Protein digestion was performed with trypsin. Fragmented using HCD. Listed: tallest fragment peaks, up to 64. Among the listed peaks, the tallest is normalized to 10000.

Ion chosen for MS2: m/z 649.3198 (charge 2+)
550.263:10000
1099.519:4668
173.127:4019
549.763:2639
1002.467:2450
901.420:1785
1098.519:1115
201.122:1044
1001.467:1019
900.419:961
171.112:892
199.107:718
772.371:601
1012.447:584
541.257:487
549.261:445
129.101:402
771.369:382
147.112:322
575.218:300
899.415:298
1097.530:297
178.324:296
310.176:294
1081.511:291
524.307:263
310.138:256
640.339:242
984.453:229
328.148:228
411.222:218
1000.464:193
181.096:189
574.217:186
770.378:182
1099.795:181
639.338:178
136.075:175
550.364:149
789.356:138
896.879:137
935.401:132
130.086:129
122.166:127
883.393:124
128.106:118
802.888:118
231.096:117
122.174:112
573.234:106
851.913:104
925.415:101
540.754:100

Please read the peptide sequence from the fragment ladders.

With a charge of 2+, the precursor at m/z 649.3198 amounts to 1296.625 Da as a neutral molecule.

y fragments, read from the C-terminus, starting with one water and one proton (19.018):
y1 147.112: +128.094 = K
y2 310.176: +163.064 = Y
y3 411.222: +101.046 = T
y4 524.307: +113.085 = L/I
y5 639.338: +115.031 = D
y6 770.378: +131.040 = M
y7 899.415: +129.037 = E
y8 1000.464: +101.049 = T
y9 1097.530: +97.066 = P
From: last y ion; to: whole peptide (MH+); difference: 200.10 = tentatively L/I + S, or T + V, order unknown

So far the sequence reads <gap 200.10>PTEMDLTYK, with masses in place of the unread parts. Read L as L or I.

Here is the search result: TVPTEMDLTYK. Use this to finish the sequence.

200.10 Da is TV, whose residues add up to 200.116.
Calculated mass 1296.627 Da; observed 1296.625 Da.

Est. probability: 99%
Fragment matches: 129.101 y1-H2O; 130.086 y1-NH3; 136.075 Imm-Y; 147.112 y1; 173.127 a2; 201.122 b2; 310.176 y2; 411.222 y3; 524.307 y4; 540.754 y9-NH3²⁺; 549.261 y9²⁺; 639.338 y5; 770.378 y6; 899.415 y7; 1000.464 y8; 1097.530 y9